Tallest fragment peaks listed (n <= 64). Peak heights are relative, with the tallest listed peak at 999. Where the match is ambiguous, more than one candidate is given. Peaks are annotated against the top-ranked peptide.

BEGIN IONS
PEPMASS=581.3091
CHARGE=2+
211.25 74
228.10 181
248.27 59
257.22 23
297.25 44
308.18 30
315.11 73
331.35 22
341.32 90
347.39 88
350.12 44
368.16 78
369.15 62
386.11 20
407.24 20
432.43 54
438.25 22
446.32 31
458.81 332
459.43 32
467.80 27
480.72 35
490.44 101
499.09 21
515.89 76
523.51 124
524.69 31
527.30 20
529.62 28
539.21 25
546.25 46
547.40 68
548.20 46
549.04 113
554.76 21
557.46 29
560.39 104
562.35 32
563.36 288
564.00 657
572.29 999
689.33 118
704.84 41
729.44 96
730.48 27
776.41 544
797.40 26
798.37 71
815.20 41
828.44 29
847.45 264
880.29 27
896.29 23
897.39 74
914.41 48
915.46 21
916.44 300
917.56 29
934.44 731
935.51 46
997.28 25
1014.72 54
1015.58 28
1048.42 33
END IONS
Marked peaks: b2 = 228.10 | y2 = 248.27 | b3-H2O = 297.25 | b3 = 315.11 | y3 = 347.39 | b4-H2O = 368.16 | b4 = 386.11 | y4 = 446.32 | y9-H2O++ = 458.81 | y9++ = 467.80 | y5 = 560.39 | precursor-H2O++ = 572.29 | y6 = 689.33 | y7 = 776.41 | b8-H2O = 797.40 | b8-NH3 = 798.37 | y8 = 847.45 | b9-NH3 = 897.39 | b9 = 914.41 | b9 13C = 915.46 | y9 = 934.44 | y9 13C = 935.51 | y10 = 1048.42
Peptide: LNSASENVVTK, probability 0.99
Mods: none | Molecular formula: C48H84N14O19 | Mass error: -0.1 ppm | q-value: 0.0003 | Order taken from the database: T10-K11

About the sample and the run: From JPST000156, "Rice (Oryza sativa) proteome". The biological source of the sample is Oryza sativa. The sample: material: undifferentiated cultured cells; extract: tryptic digest. The proteins underwent trypsin digestion. The measurements were made on LTQ Orbitrap. The fragment scans are low resolution (about ±0.5 m/z).